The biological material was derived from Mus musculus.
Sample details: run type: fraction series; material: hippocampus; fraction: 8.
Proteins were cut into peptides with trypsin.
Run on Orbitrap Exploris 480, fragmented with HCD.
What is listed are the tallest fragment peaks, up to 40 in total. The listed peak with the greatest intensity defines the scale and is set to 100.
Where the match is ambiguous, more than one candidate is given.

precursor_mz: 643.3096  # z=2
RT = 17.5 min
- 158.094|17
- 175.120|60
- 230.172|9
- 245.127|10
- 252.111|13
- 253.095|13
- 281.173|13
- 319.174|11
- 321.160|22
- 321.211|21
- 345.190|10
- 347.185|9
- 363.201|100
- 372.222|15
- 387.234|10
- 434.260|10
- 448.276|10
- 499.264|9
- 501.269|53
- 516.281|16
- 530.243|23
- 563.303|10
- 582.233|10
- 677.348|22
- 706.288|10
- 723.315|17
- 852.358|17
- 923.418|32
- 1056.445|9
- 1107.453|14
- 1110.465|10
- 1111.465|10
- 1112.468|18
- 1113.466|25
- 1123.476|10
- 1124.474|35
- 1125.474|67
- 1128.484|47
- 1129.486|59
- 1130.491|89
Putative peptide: [+304.2071]-EENMDTSR
How sure: confident
Modifications: a TMTpro tag on the N-terminus; Chemical formula: C44[13C]7H85N13[15N]2O21S; Bonds covered: 5 of 7; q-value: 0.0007; Protein: Protein zer-1 homolog (Zer1, Q80ZJ6); Organism: Mus musculus; Stretches of unproven order: M4-D5, T6-S7
Ions assigned:
158.094 y1-NH3
175.120 y1
245.127 y2-NH3
345.190 y3-H2O
363.201 y3
434.260 b1
563.303 b2
677.348 b3
706.288 y6-NH3
723.315 y6
852.358 y7
923.418 b5